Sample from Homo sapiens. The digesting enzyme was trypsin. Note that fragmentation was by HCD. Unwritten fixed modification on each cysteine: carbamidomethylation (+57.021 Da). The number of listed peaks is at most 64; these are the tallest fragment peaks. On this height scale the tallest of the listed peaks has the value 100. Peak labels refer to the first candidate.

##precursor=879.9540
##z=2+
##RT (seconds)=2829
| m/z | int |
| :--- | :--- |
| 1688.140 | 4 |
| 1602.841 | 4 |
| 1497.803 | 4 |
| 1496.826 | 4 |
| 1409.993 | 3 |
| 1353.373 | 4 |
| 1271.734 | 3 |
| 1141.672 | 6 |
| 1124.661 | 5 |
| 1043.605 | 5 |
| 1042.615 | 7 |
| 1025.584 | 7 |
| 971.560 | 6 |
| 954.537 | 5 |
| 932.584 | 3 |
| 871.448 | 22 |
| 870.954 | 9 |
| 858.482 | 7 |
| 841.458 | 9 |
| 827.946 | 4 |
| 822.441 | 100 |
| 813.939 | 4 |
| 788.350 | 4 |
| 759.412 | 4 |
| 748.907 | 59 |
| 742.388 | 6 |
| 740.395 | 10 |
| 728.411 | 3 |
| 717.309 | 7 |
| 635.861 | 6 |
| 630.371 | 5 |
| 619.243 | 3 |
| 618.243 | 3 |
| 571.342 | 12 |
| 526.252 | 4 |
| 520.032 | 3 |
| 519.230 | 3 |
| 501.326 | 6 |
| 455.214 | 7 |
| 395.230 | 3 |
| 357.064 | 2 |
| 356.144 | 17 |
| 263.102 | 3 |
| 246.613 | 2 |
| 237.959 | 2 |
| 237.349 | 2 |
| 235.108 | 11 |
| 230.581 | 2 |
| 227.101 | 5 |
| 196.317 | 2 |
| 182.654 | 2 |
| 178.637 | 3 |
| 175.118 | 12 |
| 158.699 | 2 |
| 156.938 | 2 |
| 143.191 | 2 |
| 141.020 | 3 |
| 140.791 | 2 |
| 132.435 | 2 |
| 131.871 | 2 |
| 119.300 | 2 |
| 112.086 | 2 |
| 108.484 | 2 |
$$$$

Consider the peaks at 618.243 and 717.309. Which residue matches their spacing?
Subtraction gives 99.066, which matches the residue mass of valine (V) (99.068).

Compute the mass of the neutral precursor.
The value is 1757.893 Da, the product of (m/z − 1.00728) and 2.

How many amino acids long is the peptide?
Peptide length = 15 residues.

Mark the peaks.
175.118,y1
501.326,y4
630.371,y5
759.412,y6
858.482,y7
971.560,y8
1042.615,y9
1141.672,y10
571.342,y10(2+)
635.861,y11(2+)
1496.826,y13
748.907,y13(2+)
822.441,y14(2+)
263.102,b2
618.243,b5
717.309,b6
788.350,b7
742.388,y6-17
841.458,y7-17
954.537,y8-17
1025.584,y9-17
1124.661,y10-17
740.395,y13-17(2+)
813.939,y14-17(2+)
235.108,a2
870.954,parent-18(2+)
871.448,parent-17(2+)
227.101,int PE
356.144,int PEE
455.214,int PEEV
526.252,int PEEVA
112.086,immonium R-17

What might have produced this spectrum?
DFPEEVAIVEELGRR, confident